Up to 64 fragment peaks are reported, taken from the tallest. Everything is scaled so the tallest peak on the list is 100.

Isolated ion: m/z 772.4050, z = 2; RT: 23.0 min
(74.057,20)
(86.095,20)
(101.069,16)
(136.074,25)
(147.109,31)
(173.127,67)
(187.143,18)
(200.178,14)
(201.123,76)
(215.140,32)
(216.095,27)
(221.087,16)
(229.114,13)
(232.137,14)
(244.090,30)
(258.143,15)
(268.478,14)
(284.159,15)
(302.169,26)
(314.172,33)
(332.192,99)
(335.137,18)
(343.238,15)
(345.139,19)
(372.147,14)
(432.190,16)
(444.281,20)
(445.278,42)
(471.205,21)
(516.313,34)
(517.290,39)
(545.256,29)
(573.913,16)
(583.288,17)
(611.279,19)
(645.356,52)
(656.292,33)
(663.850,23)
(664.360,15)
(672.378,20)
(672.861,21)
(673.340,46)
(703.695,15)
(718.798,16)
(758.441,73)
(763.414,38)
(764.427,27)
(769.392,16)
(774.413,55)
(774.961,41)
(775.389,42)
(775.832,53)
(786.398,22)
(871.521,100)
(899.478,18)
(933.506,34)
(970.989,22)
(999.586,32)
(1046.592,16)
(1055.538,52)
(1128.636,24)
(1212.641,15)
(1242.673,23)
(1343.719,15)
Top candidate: SLTNEQIIEAIGQK (confidence 0.90)
Molecular formula: C66H114N18O24
Calculated mass: 1542.8253 Da
Precursor error: -19.3 ppm
Protein match: Large ribosomal subunit protein bL12 (rplL, P0A157)
Protein positions: 2-15
Ion assignments: 86.095 -> immonium L/I, 173.127 -> a2, 187.143 -> internal LT-CO, 201.123 -> b2, 215.140 -> internal LT, 258.143 -> y2-NH3, 284.159 -> b3-H2O, 302.169 -> b3, 314.172 -> internal IEA, 332.192 -> y3, 345.139 -> internal TNE, 445.278 -> y4, 516.313 -> y5, 545.256 -> b5, 645.356 -> y6, 656.292 -> b6-NH3, 663.850 -> y12-NH3++, 758.441 -> y7, 763.414 -> precursor-H2O++, 786.398 -> b7, 871.521 -> y8, 899.478 -> b8, 999.586 -> y9, 1128.636 -> y10, 1212.641 -> b11, 1242.673 -> y11, 1343.719 -> y12

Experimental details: Species of origin: Pseudomonas putida KT2440. Experimental condition: strain: KT2440; material: cell pellet; time: 10 hours. Enzymatic digestion was performed using trypsin. Measured on 6550 iFunnel Q-TOF LC/MS.